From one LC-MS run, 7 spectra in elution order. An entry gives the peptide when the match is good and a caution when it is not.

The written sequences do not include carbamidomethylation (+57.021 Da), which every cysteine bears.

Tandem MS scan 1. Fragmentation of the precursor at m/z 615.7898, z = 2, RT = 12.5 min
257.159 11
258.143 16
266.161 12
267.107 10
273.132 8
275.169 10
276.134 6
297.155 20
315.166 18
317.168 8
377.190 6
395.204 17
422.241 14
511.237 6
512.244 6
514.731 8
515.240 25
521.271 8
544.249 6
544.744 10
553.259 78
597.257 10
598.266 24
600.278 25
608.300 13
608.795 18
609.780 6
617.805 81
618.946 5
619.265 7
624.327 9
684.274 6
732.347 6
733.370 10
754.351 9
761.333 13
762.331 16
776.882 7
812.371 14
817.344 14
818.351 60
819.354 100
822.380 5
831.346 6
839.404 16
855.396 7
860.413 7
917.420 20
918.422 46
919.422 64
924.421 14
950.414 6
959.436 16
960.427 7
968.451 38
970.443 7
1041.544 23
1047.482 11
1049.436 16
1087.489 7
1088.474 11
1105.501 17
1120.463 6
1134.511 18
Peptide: VSQVGYSDYGR
Confidence: probable
Interpreted peaks: 297.155 is b(3)-H2O, 315.166 is b(3), 377.190 is y(3)-H2O, 395.204 is y(3), 597.257 is y(5), 817.344 is y(7), 819.354 is b(8)-NH3

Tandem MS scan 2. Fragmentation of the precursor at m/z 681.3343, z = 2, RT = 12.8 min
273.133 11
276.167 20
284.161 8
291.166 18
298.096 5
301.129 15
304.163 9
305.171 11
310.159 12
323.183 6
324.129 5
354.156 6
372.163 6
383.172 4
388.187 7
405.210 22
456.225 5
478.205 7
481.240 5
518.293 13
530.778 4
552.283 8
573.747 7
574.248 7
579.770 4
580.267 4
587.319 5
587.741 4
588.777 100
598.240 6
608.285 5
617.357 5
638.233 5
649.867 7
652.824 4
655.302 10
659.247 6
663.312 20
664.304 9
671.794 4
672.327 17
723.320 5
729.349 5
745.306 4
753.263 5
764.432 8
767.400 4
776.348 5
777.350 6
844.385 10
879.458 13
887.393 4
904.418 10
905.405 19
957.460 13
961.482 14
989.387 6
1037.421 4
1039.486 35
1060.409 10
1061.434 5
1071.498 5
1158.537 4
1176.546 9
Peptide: GKHCDFVINSGK
Confidence: secure
Interpreted peaks: 291.166 is y(3), 298.096 is internal HC, 305.171 is b(3)-H2O, 323.183 is b(3), 388.187 is y(4)-NH3, 405.210 is y(4), 518.293 is y(5), 579.770 is b(10)^2+, 580.267 is y(10)-NH3^2+, 588.777 is y(10)^2+, 598.240 is b(5), 608.285 is b(11)^2+, 617.357 is y(6), 652.824 is y(11)^2+, 672.327 is precursor-H2O^2+, 745.306 is b(6), 764.432 is y(7), 844.385 is b(7), 879.458 is y(8), 957.460 is b(8), 1039.486 is y(9), 1071.498 is b(9), 1158.537 is b(10), 1176.546 is y(10)

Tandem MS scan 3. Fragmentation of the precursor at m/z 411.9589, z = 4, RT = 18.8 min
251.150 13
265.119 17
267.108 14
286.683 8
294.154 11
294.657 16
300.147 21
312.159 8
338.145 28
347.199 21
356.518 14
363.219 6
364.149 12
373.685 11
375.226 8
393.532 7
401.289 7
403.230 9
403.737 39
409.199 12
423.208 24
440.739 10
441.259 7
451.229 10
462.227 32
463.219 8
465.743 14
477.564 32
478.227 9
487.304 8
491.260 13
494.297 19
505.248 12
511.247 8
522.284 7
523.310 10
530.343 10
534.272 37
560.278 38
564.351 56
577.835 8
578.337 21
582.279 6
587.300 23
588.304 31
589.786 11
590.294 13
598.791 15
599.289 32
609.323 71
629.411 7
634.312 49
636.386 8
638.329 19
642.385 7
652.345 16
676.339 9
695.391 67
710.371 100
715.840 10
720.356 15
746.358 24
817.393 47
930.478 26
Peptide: LTYAEHLAFHDTAR
Confidence: secure
Interpreted peaks: 300.147 is y(5)^2+, 338.145 is internal AEH, 347.199 is y(3), 356.518 is y(9)^3+, 364.149 is internal YAE, 373.685 is y(6)^2+, 409.199 is y(7)^2+, 423.208 is y(11)^3+, 451.229 is internal AEHL, 462.227 is y(4), 465.743 is y(8)^2+, 477.564 is y(12)^3+, 511.247 is y(13)^3+, 534.272 is y(9)^2+, 589.786 is y(10)-H2O^2+, 598.791 is y(10)^2+, 599.289 is y(5), 634.312 is y(11)^2+, 715.840 is y(12)^2+, 746.358 is y(6), 817.393 is y(7), 930.478 is y(8)

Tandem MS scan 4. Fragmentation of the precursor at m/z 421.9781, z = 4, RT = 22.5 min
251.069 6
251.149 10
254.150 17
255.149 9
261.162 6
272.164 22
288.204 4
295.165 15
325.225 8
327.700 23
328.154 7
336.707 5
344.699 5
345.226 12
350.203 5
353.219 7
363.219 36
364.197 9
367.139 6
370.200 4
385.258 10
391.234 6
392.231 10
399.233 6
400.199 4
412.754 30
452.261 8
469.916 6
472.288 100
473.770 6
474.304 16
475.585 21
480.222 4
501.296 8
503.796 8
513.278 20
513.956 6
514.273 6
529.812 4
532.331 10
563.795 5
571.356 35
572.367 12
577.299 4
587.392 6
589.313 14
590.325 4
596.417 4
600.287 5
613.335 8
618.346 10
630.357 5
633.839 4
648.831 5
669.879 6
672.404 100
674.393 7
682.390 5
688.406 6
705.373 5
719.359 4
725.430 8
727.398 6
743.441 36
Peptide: FLNDHLASVVHAHPK
Confidence: probable
Interpreted peaks: 261.162 is b(2), 295.165 is y(5)^2+, 344.699 is y(6)^2+, 364.197 is y(3)-NH3, 399.233 is y(11)^3+, 452.261 is y(4), 475.585 is y(13)^3+, 513.278 is y(14)^3+, 529.812 is y(10)^2+, 589.313 is y(5)

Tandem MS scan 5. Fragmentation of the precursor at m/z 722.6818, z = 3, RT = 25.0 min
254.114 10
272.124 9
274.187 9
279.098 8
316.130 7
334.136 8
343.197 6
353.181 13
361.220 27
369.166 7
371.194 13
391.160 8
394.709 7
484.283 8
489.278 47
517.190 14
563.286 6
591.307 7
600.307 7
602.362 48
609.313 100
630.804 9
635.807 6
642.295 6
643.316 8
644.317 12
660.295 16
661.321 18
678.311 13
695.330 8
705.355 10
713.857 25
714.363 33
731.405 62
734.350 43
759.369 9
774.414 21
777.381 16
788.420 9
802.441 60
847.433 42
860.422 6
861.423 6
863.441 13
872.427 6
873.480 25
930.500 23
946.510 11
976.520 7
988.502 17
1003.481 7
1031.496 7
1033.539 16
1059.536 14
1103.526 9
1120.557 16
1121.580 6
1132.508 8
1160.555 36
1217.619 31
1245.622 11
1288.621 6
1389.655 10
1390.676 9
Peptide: DAFGSSLVTQGDDAAELQSVR
Confidence: uncertain
Other possibilities: DAFGSSLVTQGDDAAEIQSVR - uncertain
These differ only by I and L, which have the same mass.
Interpreted peaks for the leading candidate: 254.114 is internal AAE-H2O, 272.124 is internal AAE, 274.187 is y(2), 316.130 is b(3)-H2O, 334.136 is b(3), 353.181 is internal ELQ-H2O, 361.220 is y(3), 371.194 is internal ELQ, 391.160 is b(4), 489.278 is y(4), 602.362 is y(5), 635.807 is y(12)-H2O^2+, 660.295 is b(7)-H2O, 678.311 is b(7), 695.330 is y(13)^2+, 731.405 is y(6), 759.369 is b(8)-H2O, 777.381 is b(8), 802.441 is y(7), 860.422 is b(9)-H2O, 861.423 is b(9)-H2O 13C, 873.480 is y(8), 988.502 is y(9), 1103.526 is y(10), 1160.555 is y(11), 1288.621 is y(12), 1389.655 is y(13)
Looks chimeric with: EVPSSVIGEEIMR, charge 2, m/z 723.37; its peaks: 734.350 is y(6), 847.433 is y(7), 1033.539 is y(9), 1217.619 is y(11)

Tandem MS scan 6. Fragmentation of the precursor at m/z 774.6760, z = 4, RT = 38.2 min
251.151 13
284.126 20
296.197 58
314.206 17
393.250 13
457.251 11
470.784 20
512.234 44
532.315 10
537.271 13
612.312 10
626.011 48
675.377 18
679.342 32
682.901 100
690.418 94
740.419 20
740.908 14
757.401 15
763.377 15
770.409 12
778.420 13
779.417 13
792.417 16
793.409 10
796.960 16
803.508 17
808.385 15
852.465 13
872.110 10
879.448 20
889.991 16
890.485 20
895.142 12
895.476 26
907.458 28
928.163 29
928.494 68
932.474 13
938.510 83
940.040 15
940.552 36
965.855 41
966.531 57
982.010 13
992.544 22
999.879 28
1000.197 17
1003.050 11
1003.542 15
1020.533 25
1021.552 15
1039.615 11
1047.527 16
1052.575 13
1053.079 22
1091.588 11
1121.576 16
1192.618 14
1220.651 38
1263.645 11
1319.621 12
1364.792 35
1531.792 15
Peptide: VTIVEAEHIVEPGELDPDLVHIPSIFVK
Confidence: probable
Interpreted peaks: 251.151 is internal HI, 284.126 is internal EPG, 296.197 is b(3)-H2O, 314.206 is b(3), 393.250 is y(3), 470.784 is y(8)^2+, 512.234 is internal PGELD, 626.011 is y(17)^3+, 682.901 is y(12)^2+, 690.418 is y(6), 740.419 is y(13)^2+, 770.409 is precursor-NH3^4+, 796.960 is y(14)^2+, 803.508 is y(7), 852.465 is y(15)-H2O^2+, 879.448 is b(8), 889.991 is y(16)^2+, 890.485 is y(16)^2+ 13C, 895.142 is y(24)^3+, 895.476 is y(24)^3+ 13C, 928.163 is y(25)^3+, 928.494 is y(25)^3+ 13C, 938.510 is y(17)^2+, 940.552 is y(8), 965.855 is y(26)^3+, 992.544 is b(9), 1003.050 is y(18)^2+, 1039.615 is y(9), 1052.575 is y(19)^2+, 1053.079 is y(19)^2+ 13C, 1091.588 is b(10), 1220.651 is b(11), 1364.792 is y(12)

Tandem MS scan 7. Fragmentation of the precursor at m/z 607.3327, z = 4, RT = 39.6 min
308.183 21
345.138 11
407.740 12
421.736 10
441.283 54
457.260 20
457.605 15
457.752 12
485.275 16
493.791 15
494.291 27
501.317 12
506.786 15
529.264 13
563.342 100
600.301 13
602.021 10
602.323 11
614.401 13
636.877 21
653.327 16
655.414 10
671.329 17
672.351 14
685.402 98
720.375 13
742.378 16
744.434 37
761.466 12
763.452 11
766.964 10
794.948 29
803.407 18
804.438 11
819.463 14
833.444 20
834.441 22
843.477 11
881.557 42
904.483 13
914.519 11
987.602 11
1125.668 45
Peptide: DAASALAAADSLPFPFPVVVKPSR
Confidence: probable
Interpreted peaks: 345.138 is b(4), 441.283 is y(8)^2+, 529.264 is b(6), 563.342 is y(10)^2+, 600.301 is b(7), 636.877 is y(11)^2+, 653.327 is b(8)-H2O, 671.329 is b(8), 685.402 is y(12)^2+, 742.378 is b(9), 881.557 is y(8), 1125.668 is y(10)

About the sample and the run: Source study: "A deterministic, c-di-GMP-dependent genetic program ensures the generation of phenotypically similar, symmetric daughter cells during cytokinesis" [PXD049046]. The sample under study is from Myxococcus xanthus. The protein sample was treated with trypsin for digestion. Instrument = Orbitrap Exploris 480; fragmentation = HCD.